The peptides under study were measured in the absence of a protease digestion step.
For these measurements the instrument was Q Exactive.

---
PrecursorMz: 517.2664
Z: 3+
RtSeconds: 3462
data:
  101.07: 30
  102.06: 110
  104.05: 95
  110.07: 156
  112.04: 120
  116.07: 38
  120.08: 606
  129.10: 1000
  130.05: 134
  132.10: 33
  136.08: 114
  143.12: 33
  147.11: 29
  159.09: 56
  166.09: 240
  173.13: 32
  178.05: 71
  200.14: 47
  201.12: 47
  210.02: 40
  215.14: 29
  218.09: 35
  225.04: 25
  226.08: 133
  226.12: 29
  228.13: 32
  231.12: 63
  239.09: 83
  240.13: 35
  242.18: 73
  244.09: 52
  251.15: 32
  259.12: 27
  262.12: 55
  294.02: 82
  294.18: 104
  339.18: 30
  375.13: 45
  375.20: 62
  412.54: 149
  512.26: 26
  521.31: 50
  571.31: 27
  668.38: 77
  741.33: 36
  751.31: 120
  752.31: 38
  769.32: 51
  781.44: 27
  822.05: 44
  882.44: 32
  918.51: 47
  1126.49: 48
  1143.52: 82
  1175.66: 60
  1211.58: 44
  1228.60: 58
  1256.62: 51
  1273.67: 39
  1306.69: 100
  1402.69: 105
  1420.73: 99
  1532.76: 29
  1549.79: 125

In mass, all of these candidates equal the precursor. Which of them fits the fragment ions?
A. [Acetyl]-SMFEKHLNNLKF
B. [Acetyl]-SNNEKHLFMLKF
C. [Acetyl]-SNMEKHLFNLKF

It is C, [Acetyl]-SNMEKHLFNLKF. The b and y ions that match come to 7 for A, 8 for B and 14 for C.

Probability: 0.99
What each peak is: 102.06 [a1], 104.05 [imm(M)], 110.07 [imm(H)], 120.08 [imm(F)], 130.05 [b1], 166.09 [y1], 200.14 [internal NL-CO], 226.08 [b2-H2O], 228.13 [internal NL], 242.18 [internal LK], 244.09 [b2], 251.15 [internal HL], 262.12 [internal FN], 294.18 [y2], 375.13 [b3], 375.20 [internal LFN], 512.26 [internal HLFN], 521.31 [y4], 668.38 [y5], 741.33 [a6], 751.31 [b6-H2O], 752.31 [b6-NH3], 769.32 [b6], 918.51 [y7], 1126.49 [b9-NH3], 1143.52 [b9], 1175.66 [y9], 1228.60 [a10], 1256.62 [b10], 1306.69 [y10], 1420.73 [y11]